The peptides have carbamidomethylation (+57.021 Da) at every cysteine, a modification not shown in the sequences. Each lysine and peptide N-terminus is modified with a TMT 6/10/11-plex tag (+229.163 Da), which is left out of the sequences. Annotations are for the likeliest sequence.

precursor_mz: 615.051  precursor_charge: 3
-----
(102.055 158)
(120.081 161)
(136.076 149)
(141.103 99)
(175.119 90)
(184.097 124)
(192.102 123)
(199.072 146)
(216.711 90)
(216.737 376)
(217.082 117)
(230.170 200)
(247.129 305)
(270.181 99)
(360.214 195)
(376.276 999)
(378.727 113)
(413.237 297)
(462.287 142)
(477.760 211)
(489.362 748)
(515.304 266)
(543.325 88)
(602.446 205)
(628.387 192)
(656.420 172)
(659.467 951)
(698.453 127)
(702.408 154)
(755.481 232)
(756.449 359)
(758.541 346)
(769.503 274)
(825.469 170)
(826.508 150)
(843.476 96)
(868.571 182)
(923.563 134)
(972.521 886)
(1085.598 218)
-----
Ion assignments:
mz,ion
102.055,immonium E
199.072,SE-H2O internal
217.082,SE internal
230.170,cleaved tag
270.181,IVG internal
376.276,y1
489.362,y2
515.304,b3
602.446,y3
628.387,b4
659.467,y4
756.449,b5
758.541,y5
825.469,b6-H2O
843.476,b6
972.521,b7
1085.598,b8
Peptide candidates:
* IGDLQSEIVGLLK 0.99
Mods: only the fixed ones | Molecular formula: C78[13C]8H149N17[15N]2O24 | Calculated mass: 1842.1232 Da | Cleavages seen: 10 of 12 | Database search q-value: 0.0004 | Measured neutral mass: 1842.131 Da

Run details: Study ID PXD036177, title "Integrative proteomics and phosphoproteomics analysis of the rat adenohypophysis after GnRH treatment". The biological material was derived from Rattus norvegicus. The sample: material: adenohypophysis; multiplexed conditions: negative control and GnRH (gonadorelin) treated. The protein sample was treated with trypsin for digestion. Instrument used: Q Exactive HF. Fragmentation used: HCD.